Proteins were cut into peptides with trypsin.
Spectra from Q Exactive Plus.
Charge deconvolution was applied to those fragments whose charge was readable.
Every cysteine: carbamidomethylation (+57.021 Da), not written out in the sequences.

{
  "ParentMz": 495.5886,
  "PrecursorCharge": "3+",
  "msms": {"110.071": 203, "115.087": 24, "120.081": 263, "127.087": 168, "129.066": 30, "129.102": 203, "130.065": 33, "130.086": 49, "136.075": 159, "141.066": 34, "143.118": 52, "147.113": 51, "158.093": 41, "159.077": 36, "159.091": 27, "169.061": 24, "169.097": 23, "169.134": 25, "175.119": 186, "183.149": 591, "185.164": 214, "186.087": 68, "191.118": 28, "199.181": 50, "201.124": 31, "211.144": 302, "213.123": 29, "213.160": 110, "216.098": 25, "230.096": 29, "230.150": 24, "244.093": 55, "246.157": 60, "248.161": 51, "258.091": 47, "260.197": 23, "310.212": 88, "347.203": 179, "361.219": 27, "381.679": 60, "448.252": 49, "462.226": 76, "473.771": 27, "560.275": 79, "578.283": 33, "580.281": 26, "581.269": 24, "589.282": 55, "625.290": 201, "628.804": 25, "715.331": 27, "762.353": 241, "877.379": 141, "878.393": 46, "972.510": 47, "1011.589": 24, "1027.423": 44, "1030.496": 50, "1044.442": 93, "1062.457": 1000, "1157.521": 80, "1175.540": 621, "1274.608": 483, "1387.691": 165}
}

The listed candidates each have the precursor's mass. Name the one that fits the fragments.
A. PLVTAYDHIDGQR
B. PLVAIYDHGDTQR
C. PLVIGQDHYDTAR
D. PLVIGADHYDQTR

C (PLVIGQDHYDTAR).

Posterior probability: 99%
Ions assigned: 1062.457 is y9; 1175.540 is y10; 183.149 is a2; 1274.608 is y11; 211.144 is b2; 762.353 is y6; 185.164 is int(LV-CO); 110.071 is imm(H); 625.290 is y5; 175.119 is y1; 347.203 is y3; 1387.691 is y12; 136.075 is imm(Y); 877.379 is y7; 213.160 is int(LV); 1044.442 is y9-H2O; 310.212 is b3; 1157.521 is y10-H2O; 462.226 is y4; 186.087 is int(GQ); 381.679 is y6++; 246.157 is y2; 244.093 is int(QD); 158.093 is y1-NH3; 216.098 is int(QD-CO); 628.804 is y11-H2O++